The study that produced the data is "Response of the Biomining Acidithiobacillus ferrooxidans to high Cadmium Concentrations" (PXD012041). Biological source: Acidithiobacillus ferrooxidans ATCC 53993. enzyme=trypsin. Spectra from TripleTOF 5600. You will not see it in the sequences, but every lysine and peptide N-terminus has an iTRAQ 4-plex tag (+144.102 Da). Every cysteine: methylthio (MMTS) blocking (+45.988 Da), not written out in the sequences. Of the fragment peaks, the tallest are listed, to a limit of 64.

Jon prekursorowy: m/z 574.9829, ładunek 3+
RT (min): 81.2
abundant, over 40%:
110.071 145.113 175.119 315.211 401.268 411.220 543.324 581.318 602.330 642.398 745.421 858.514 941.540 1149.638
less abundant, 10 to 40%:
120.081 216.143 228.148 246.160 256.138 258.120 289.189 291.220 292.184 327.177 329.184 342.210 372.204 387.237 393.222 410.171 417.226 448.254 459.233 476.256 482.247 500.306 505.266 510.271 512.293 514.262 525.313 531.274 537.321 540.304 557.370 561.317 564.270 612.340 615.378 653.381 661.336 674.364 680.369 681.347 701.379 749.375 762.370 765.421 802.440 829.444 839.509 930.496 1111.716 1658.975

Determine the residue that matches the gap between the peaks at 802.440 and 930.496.
Measured gap 128.056 versus residue mass 128.059: a match to glutamine (Q).

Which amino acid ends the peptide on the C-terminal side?
Arginine (R)

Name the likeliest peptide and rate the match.
  EHVAVIQTVVEQAR - 0.98

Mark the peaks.
110.071 = imm(H) | 175.119 = y1 | 246.160 = y2 | 510.271 = b3 | 561.317 = b9^2+ | 581.318 = b4 | 602.330 = y5 | 802.440 = y7 | 930.496 = y8